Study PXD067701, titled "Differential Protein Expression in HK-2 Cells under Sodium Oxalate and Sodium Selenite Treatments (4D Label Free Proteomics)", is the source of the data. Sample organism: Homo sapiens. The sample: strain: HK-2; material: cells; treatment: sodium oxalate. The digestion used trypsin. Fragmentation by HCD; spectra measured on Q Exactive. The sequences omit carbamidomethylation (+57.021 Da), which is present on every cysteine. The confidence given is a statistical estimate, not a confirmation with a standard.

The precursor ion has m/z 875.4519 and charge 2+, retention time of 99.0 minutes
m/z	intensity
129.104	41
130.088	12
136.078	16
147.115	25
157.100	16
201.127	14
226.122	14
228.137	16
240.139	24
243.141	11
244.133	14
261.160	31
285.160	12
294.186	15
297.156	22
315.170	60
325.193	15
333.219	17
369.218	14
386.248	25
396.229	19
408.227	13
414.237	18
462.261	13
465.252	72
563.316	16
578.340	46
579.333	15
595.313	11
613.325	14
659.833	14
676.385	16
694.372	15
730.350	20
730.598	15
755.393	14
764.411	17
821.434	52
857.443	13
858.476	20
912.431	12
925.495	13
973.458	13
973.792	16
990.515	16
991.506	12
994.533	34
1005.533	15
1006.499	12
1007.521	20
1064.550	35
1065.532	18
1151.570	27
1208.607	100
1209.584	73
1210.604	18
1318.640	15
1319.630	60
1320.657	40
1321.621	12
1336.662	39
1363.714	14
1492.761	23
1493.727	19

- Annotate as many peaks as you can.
  * 129.104 = y1-H2O
* 130.088 = y1-NH3
* 147.115 = y1
* 157.100 = VG internal
* 228.137 = VQ internal
* 240.139 = b3-H2O
* 244.133 = y2-NH3
* 261.160 = y2
* 285.160 = GVQ internal
* 297.156 = b4-H2O
* 315.170 = b4
* 386.248 = a5
* 396.229 = b5-H2O
* 408.227 = y3
* 414.237 = b5
* 465.252 = y4
* 578.340 = y5
* 659.833 = y12-H2O²⁺
* 764.411 = y6
* 821.434 = y7
* 912.431 = b10-NH3
* 990.515 = y8-NH3
* 1007.521 = y8
* 1064.550 = y9
* 1151.570 = y10
* 1208.607 = y11
* 1318.640 = y12-H2O
* 1319.630 = y12-NH3
* 1336.662 = y12
* 1492.761 = y14

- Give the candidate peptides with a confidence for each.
  ASVGVQGSGWGWLGFNK
Probability correct: 0.99

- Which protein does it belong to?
  Superoxide dismutase [Mn], mitochondrial (SOD2, P04179), residues 138 to 154.

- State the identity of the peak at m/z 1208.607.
  Peak m/z 1208.607 -> y11: the last 11 residues (GSGWGWLGFNK), charge 1+.

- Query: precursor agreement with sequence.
  We calculate m/z 875.4390, so the error is +14.7 ppm.